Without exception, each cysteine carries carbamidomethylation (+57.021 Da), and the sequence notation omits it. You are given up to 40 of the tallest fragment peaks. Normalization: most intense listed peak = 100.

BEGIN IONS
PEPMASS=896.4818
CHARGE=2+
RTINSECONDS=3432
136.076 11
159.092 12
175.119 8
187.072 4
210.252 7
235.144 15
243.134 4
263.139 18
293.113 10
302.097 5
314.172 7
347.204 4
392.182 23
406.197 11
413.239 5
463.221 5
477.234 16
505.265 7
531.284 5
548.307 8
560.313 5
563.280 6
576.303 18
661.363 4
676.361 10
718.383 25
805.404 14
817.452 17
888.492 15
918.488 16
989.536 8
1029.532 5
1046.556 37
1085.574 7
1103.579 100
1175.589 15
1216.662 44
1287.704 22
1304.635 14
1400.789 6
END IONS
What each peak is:
136.076 Y immonium
175.119 y1
235.144 a2
243.134 internal EL
263.139 b2
293.113 internal YE
314.172 internal ELA
392.182 b3
406.197 internal YEL
477.234 internal YELA
505.265 b4
548.307 a5
560.313 y5
576.303 b5
661.363 y6
718.383 y7
817.452 y8
888.492 y9
989.536 y10
1029.532 y11-NH3
1046.556 y11
1085.574 y12-H2O
1103.579 y12
1216.662 y13
1287.704 y14
1400.789 y15
First choice: VYELAIGGTAVGTGLNTR
Chance of being right: 99%
Modifications: none | Elemental formula: C78H130N22O26 | Precursor mass error: -2.0 ppm | Bonds covered: 13 of 17

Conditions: Sample source (organism): Actinia fragacea. Sample conditions: extract: SDT buffer protein extract, trypsin digest. The sample was digested using trypsin. Instrument and fragmentation method: Q Exactive HF, HCD.